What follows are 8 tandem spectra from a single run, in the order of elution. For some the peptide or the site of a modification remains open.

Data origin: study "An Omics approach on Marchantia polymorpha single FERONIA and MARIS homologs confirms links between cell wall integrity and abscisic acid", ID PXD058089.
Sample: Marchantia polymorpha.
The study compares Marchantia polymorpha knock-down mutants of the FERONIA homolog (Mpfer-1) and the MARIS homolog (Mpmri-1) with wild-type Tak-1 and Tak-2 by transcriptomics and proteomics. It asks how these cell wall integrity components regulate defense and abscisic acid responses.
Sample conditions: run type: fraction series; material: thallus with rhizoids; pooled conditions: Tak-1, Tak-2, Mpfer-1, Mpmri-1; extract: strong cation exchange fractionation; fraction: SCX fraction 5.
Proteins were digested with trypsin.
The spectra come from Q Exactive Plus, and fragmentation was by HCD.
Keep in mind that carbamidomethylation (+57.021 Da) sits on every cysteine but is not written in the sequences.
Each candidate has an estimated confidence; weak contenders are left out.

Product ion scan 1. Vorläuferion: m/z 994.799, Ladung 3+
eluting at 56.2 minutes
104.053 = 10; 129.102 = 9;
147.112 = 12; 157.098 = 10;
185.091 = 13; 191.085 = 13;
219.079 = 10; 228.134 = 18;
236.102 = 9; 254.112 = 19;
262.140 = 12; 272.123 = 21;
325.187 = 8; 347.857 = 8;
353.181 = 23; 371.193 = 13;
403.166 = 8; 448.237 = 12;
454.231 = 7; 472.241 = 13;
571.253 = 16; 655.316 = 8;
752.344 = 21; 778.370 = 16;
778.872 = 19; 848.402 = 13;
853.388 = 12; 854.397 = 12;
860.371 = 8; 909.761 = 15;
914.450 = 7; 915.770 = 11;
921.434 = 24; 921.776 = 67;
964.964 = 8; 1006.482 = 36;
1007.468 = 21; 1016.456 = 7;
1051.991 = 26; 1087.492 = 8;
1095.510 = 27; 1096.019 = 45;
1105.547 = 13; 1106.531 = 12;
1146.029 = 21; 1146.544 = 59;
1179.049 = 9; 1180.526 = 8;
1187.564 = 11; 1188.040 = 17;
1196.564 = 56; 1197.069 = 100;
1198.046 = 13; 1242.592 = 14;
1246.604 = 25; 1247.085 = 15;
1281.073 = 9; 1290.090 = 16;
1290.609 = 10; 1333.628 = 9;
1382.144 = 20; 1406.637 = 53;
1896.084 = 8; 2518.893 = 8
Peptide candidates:
* MSPSSVTTSSSTGSLEAQHVSANSAQSVDK as its M+2 isotope (0.99)
Monoisotopic mass: 2979.3727 Da | Explained intensity: 56% | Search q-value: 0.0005
Fragment assignments: {"104.053": "Imm-M", "129.102": "y1-H2O", "147.112": "y1", "191.085": "a2", "219.079": "b2", "254.112": "int. SPS-H2O", "262.140": "y2", "272.123": "int. SPS", "371.193": "int. PSSV", "403.166": "b4", "448.237": "y4", "472.241": "int. PSSVT", "571.253": "b6-H2O", "848.402": "y8", "860.371": "b9-H2O", "914.450": "y18++", "921.434": "y28+++", "921.776": "y28+++ isotope", "964.964": "y19++", "1006.482": "y10", "1051.991": "y21++", "1095.510": "y22++", "1096.019": "y22++ isotope", "1105.547": "y11", "1146.029": "y23++", "1187.564": "y24-H2O++", "1188.040": "y24-NH3++", "1196.564": "y24++", "1197.069": "y24++ isotope", "1242.592": "y12"}

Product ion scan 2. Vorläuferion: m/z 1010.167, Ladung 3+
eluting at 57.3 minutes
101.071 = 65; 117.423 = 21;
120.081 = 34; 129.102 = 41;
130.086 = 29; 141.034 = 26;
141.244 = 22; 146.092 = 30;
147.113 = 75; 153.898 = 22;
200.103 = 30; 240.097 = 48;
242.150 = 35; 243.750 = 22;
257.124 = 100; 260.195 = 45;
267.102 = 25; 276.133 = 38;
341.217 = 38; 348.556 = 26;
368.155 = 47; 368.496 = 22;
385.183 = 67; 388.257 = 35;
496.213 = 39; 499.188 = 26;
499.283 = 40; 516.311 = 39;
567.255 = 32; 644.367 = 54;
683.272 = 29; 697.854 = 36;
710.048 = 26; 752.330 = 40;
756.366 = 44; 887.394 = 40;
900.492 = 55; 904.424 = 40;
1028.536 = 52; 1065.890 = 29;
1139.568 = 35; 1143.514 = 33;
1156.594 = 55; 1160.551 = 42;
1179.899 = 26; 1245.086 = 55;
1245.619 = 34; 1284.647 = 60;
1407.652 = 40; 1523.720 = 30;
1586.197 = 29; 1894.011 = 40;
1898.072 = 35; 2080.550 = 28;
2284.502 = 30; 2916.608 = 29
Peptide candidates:
* QLFQQQMQQQQAQQQQQQQQQQLK as its M+1 isotope (0.98)
Monoisotopic mass: 3026.4741 Da | Explained intensity: 56% | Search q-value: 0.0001 | Taxon: Marchantia polymorpha
Fragment assignments: {"101.071": "a1", "120.081": "Imm-F", "129.102": "y1-H2O", "130.086": "y1-NH3", "147.113": "y1", "200.103": "int. QA", "242.150": "b2", "257.124": "int. QQ", "260.195": "y2", "276.133": "int. FQ", "385.183": "int. QQQ", "388.257": "y3", "499.283": "y4-NH3", "516.311": "y4", "644.367": "y5", "756.366": "b6-NH3", "887.394": "b7-NH3", "900.492": "y7", "904.424": "b7", "1028.536": "y8", "1139.568": "y9-NH3", "1143.514": "b9-NH3", "1156.594": "y9", "1160.551": "b9", "1284.647": "y10", "1523.720": "y12-NH3"}

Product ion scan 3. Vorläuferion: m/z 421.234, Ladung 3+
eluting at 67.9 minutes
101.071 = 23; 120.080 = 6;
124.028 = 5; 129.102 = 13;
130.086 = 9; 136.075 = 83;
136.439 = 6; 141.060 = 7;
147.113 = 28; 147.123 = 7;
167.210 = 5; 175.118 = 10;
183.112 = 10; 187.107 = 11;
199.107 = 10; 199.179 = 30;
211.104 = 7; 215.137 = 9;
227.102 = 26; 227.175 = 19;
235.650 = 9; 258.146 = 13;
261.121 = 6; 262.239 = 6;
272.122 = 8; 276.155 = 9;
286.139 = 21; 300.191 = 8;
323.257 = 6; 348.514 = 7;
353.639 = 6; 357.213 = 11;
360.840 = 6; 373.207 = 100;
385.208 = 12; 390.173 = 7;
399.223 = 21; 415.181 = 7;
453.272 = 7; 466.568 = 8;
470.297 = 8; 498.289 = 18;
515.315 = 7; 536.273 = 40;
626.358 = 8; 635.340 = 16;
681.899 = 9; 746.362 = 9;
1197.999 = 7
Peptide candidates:
* LLGDVQVYPEK as its M+1 isotope (0.99)
Monoisotopic mass: 1259.6762 Da | Explained intensity: 74% | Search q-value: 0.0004 | Taxon: Marchantia polymorpha
Fragment assignments: {"101.071": "Imm-Q", "129.102": "y1-H2O", "130.086": "y1-NH3", "136.075": "Imm-Y", "147.113": "y1", "187.107": "y3++", "199.107": "int. PE-CO", "199.179": "a2", "227.102": "int. PE", "227.175": "b2", "258.146": "y2-H2O", "261.121": "int. YP", "272.122": "int. GDV", "276.155": "y2", "286.139": "int. LGD", "373.207": "y3", "385.208": "int. LGDV", "399.223": "b4", "470.297": "a5", "498.289": "b5", "536.273": "y4", "635.340": "y5", "746.362": "y6-NH3"}

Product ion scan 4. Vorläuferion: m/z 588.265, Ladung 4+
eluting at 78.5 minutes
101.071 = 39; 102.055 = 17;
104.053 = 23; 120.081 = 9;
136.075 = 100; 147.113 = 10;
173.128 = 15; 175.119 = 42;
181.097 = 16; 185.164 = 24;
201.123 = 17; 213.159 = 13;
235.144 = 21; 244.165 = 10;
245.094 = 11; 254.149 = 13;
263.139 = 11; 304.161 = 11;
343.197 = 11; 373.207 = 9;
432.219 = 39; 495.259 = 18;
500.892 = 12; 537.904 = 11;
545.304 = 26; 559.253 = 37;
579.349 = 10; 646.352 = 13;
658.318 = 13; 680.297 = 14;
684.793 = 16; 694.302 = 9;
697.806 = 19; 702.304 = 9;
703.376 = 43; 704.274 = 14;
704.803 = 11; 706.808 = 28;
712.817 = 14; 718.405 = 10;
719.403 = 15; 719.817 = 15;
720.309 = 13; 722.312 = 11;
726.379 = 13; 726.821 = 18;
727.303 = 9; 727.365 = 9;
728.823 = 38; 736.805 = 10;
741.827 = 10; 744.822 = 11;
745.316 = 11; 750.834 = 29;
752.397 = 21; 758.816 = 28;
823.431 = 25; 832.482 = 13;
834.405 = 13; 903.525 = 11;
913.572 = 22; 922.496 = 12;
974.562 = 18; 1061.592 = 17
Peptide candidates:
* M[+15.9949]PSAVGYQPTLSTEMGTLQER + a calcium ion in place of two protons (+37.947 Da) (site open) (0.85)
* anything else (0.15)
Taxon: Marchantia polymorpha
Fragment assignments: {"101.071": "Imm-Q", "102.055": "Imm-E", "104.053": "Imm-M", "136.075": "Imm-Y", "175.119": "y1", "181.097": "b2-CH4SO", "245.094": "b2", "304.161": "y2", "343.197": "int. TLQ", "432.219": "y3", "545.304": "y4", "559.253": "b6", "646.352": "y5", "658.318": "b7-CH4SO", "702.304": "y12++", "703.376": "y6", "722.312": "b7", "741.827": "y13-H2O++", "750.834": "y13++", "834.405": "y7"}

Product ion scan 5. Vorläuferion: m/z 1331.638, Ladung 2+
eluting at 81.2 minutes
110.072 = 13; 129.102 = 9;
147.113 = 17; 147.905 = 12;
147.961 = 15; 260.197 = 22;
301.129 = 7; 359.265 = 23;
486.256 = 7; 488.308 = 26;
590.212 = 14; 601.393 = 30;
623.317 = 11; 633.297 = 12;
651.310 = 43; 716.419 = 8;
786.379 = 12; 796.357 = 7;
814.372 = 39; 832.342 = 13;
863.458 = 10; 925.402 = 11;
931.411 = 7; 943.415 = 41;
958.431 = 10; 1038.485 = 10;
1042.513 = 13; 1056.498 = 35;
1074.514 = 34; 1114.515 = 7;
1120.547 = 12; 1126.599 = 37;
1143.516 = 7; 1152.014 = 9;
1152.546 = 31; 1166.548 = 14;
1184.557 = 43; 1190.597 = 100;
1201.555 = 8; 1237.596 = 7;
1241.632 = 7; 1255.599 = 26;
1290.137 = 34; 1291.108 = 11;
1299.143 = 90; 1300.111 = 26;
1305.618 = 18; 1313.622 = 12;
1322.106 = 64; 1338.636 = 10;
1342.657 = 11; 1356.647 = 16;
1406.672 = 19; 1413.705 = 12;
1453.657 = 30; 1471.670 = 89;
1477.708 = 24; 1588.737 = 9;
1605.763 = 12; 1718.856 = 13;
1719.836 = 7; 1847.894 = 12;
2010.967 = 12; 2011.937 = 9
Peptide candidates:
* ELDGVHYELQATDPTEM[+15.9949]DIEVIK as its M+1 isotope (0.99)
Monoisotopic mass: 2660.2527 Da | Explained intensity: 78% | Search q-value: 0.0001 | Taxon: Marchantia polymorpha
Fragment assignments: {"110.072": "Imm-H", "129.102": "y1-H2O", "147.113": "y1", "260.197": "y2", "301.129": "int. HY", "359.265": "y3", "488.308": "y4", "590.212": "int. PTEM[+15.9949]D", "601.393": "y5", "623.317": "a6", "633.297": "b6-H2O", "651.310": "b6", "716.419": "y6", "786.379": "a7", "796.357": "b7-H2O", "814.372": "b7", "863.458": "y7", "925.402": "b8-H2O", "943.415": "b8", "1038.485": "b9-H2O", "1042.513": "y18-CH4SO++", "1056.498": "b9", "1074.514": "y18++", "1126.599": "y10-CH4SO", "1152.014": "b20++", "1166.548": "b10-H2O", "1184.557": "b10", "1190.597": "y10", "1237.596": "b11-H2O", "1241.632": "y11-CH4SO", "1255.599": "b11", "1299.143": "parent-CH4SO++", "1305.618": "y11", "1338.636": "b12-H2O", "1356.647": "b12", "1406.672": "y12", "1413.705": "y13-CH4SO", "1453.657": "b13-H2O", "1471.670": "b13", "1477.708": "y13", "1588.737": "y14-NH3", "1605.763": "y14", "1718.856": "y15", "1847.894": "y16", "2010.967": "y17"}

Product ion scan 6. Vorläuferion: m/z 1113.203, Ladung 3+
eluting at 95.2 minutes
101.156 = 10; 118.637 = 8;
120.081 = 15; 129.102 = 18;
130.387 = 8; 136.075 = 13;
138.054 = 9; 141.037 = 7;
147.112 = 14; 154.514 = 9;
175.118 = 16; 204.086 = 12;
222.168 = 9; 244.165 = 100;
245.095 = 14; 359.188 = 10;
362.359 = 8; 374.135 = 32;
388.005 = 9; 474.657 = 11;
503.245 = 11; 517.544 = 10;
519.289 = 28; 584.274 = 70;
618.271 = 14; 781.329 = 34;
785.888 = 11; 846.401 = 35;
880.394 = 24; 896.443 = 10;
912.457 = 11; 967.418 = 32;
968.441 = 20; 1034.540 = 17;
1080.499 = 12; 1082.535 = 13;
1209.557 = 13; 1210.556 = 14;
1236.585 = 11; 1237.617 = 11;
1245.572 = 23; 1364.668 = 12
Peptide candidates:
* YVPM[+15.9949]EPLPPPVQLGTMTEEELSVYDGSDPK as its M+3 isotope (0.80)
* anything else (0.20)
Fragment assignments: {"129.102": "y1-H2O", "136.075": "Imm-Y", "147.112": "y1", "244.165": "y2", "245.095": "int. PM[+15.9949]", "359.188": "y3", "374.135": "int. PM[+15.9949]E", "503.245": "y5", "519.289": "int. PPPVQ", "584.274": "int. PM[+15.9949]EPL", "618.271": "y6", "781.329": "y7", "846.401": "b7", "880.394": "y8", "967.418": "y9", "1080.499": "y10", "1209.557": "y11", "1210.556": "y11 isotope", "1236.585": "y23-NH3++", "1364.668": "b12"}

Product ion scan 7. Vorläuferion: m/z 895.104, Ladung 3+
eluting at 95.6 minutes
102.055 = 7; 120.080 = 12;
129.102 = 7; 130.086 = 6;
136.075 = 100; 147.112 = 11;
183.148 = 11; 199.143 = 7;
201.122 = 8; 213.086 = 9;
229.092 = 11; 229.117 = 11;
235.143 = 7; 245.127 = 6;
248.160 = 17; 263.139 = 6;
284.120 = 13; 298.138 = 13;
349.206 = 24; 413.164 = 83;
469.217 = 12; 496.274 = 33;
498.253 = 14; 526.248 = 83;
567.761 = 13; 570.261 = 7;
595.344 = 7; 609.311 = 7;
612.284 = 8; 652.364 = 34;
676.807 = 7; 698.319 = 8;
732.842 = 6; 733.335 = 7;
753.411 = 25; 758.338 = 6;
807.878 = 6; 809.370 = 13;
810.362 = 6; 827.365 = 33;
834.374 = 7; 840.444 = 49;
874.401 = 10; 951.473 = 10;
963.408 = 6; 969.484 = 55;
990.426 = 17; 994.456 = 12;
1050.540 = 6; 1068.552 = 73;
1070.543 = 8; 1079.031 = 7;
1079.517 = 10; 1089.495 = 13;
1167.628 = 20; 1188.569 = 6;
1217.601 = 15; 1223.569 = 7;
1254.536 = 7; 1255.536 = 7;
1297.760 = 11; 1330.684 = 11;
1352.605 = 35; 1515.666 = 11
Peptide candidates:
* DPAEIPWGQTGAEYVVESTGVFTTK as its M+1 isotope (0.98)
Monoisotopic mass: 2681.2861 Da | Explained intensity: 77% | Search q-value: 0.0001 | Taxon: Marchantia polymorpha
Fragment assignments: {"102.055": "Imm-E", "120.080": "Imm-F", "129.102": "y1-H2O", "130.086": "y1-NH3", "136.075": "Imm-Y", "147.112": "y1", "199.143": "int. VV", "201.122": "int. VE-CO", "213.086": "b2", "229.117": "int. VE", "235.143": "int. YV-CO", "248.160": "y2", "263.139": "int. YV", "284.120": "b3", "298.138": "int. PAE", "349.206": "y3", "413.164": "b4", "469.217": "int. PWGQ", "496.274": "y4", "498.253": "a5", "526.248": "b5", "570.261": "int. PWGQT", "595.344": "y5", "652.364": "y6", "753.411": "y7", "840.444": "y8", "951.473": "y9-H2O", "969.484": "y9", "994.456": "b9", "1050.540": "y10-H2O", "1068.552": "y10", "1079.031": "y20++", "1167.628": "y11", "1223.569": "b12", "1330.684": "y12", "1352.605": "b13", "1515.666": "b14"}

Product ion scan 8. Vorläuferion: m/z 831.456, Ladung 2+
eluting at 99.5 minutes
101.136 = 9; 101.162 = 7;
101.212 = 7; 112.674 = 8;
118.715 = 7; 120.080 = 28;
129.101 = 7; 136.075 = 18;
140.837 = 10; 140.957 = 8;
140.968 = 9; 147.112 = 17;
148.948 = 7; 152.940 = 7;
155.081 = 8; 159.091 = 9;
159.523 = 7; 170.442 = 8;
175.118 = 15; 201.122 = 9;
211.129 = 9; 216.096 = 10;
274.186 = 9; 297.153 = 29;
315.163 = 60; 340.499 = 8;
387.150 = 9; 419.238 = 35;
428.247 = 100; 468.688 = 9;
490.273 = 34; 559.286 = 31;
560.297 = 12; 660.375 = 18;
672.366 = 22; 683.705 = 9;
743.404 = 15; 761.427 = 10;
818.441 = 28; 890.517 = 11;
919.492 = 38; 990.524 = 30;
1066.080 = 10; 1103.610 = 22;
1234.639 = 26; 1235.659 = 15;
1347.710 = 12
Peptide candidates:
* [+43.0058]-ATVIMLATGTGIAPFR (0.90)
Monoisotopic mass: 1660.8971 Da | Explained intensity: 68% | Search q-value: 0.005 | Taxon: Marchantia polymorpha
Fragment assignments: {"120.080": "Imm-F", "175.118": "y1", "201.122": "int. TV", "216.096": "b2", "297.153": "b3-H2O", "315.163": "b3", "419.238": "y3", "428.247": "b4", "490.273": "y4", "559.286": "b5", "660.375": "y6", "672.366": "b6", "743.404": "b7", "761.427": "y7", "818.441": "y8", "919.492": "y9", "990.524": "y10", "1103.610": "y11", "1234.639": "y12"}